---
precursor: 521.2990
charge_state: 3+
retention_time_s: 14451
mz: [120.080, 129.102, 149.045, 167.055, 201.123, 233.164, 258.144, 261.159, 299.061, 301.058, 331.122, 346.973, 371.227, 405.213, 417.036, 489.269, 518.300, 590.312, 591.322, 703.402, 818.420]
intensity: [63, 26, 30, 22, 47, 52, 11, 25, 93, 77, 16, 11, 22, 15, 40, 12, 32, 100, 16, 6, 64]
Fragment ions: {"y(4)": 489.27, "y(5)": 590.31, "y(6)": 703.40, "y(7)": 818.42, "b(2)": 261.16, "b(5)": 518.30, "y(1)-H2O": 129.10, "a(2)": 233.16, "internal-IS": 201.12, "internal-ISG": 258.14, "internal-ISGL": 371.23, "internal-FISG": 405.21, "Imm-F": 120.08}
Top candidate: IFISGLLDITDNLK
ID confidence: 0.90
Also possible: none
Mods: none
Elemental formula: C72H120N16O22
Mass error: -0.7 ppm
Intensity explained: 61%
Bond coverage: 6 of 13
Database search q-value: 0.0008
Source protein: NAD-specific glutamate dehydrogenase (gdhB, Q88L55)
Location: 879-892
Observed mass: 1560.875 Da

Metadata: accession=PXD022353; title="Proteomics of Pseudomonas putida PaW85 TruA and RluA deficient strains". In terms of species, the sample is from Pseudomonas putida KT2440. The sample: strain: PaW85 (KT2440 isogenic); material: whole cells; genotype: wild type; medium: M9 glucose + casamino acids; time: mid-log phase. Enzyme: trypsin. Instrument of acquisition: LTQ Orbitrap XL.